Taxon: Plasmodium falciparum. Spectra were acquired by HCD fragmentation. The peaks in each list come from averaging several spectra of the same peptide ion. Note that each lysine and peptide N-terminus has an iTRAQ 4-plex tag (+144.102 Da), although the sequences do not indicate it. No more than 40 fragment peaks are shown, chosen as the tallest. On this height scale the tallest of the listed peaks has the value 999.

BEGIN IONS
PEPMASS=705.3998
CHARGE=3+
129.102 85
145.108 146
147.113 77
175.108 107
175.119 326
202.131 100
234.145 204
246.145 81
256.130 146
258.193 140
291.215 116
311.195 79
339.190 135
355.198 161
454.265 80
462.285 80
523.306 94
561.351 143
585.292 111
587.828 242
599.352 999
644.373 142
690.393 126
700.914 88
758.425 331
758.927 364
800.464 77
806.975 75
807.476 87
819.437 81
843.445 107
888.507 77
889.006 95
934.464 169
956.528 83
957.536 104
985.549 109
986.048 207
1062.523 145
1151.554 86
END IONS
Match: GHYTIGKEIIDPVLDR
Est. probability: 99%
Backbone bonds with an ion: 8 of 15; Order not shown by the fragments: Y3-K7, P12-D15
Ion assignments: y1 (175.119) | y5 (599.352) | y14^2 (888.507) | b1 (202.131) | b2 (339.190) | b7^2 (523.306) | b8^2 (587.828) | b9^2 (644.373) | b10^2 (700.914) | b11^2 (758.425) | b4-H2O (585.292) | a2 (311.195) | whole tag (145.108) | b11^2 M+1 (758.927) | y14^2 M+1 (889.006)